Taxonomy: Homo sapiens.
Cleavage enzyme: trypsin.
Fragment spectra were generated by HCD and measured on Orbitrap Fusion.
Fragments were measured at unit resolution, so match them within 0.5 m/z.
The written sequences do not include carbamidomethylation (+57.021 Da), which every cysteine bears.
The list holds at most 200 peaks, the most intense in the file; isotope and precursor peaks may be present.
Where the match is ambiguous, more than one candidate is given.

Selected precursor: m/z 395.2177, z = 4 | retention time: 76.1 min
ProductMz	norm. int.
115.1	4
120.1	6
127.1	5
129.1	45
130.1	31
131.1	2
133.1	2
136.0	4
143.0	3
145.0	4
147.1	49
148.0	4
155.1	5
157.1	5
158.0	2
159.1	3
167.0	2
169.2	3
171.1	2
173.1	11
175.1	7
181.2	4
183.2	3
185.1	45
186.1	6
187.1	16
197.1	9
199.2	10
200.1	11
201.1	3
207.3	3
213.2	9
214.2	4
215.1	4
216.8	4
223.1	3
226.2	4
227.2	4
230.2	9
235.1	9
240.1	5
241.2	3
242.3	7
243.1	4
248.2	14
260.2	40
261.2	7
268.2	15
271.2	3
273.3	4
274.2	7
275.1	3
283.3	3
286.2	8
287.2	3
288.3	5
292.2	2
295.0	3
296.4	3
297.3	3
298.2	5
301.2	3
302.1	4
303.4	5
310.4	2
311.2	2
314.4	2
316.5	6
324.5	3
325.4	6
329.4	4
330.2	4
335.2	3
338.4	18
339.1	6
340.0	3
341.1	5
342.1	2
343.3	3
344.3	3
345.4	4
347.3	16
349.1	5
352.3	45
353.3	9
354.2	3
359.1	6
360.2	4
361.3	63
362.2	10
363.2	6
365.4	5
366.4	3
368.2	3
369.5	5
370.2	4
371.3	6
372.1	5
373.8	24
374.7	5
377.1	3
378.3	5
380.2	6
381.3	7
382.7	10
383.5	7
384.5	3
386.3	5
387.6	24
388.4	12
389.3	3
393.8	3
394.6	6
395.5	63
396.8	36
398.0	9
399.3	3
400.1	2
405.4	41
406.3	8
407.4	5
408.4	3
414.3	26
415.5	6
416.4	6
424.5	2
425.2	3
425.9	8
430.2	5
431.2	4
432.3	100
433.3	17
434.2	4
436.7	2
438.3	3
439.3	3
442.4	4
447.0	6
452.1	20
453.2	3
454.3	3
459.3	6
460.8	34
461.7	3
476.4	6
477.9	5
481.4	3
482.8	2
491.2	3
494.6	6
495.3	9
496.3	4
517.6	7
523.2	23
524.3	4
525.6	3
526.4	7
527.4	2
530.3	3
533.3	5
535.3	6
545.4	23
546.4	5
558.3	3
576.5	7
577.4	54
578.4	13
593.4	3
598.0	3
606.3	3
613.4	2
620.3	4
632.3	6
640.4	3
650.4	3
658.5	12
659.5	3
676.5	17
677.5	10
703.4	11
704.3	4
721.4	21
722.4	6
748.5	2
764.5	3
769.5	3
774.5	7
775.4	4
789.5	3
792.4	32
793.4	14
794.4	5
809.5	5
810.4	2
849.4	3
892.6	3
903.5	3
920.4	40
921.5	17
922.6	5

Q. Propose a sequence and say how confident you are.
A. AGPHCPTAQLIATLK (confidence 99%)

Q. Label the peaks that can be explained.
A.
| m/z | ion |
|---|---|
| 147.1 | y1 |
| 260.2 | y2 |
| 361.3 | y3 |
| 432.3 | y4 |
| 545.4 | y5 |
| 658.5 | y6 |
| 129.1 | b2 |
| 226.2 | b3 |
| 523.2 | b5 |
| 620.3 | b6 |
| 721.4 | b7 |
| 792.4 | b8 |
| 920.4 | b9 |
| 460.8 | b9^2 |
| 414.3 | y4-H2O |
| 703.4 | b7-H2O |
| 352.3 | b7-H2O^2 |
| 495.3 | a5 |
| 362.2 | y3 isotope |
| 415.5 | y4-H2O isotope |
| 433.3 | y4 isotope |
| 524.3 | b5 isotope |
| 546.4 | y5 isotope |
| 659.5 | y6 isotope |
| 704.3 | b7-H2O isotope |
| 722.4 | b7 isotope |
| 793.4 | b8 isotope |
| 921.5 | b9 isotope |

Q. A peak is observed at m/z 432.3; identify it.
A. m/z 432.3 is due to y4, that is, the last 4 residues (ATLK), charge 1+.

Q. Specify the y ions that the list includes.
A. y1, y2, y3, y4, y5 and y6.

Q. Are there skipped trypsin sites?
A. None were missed.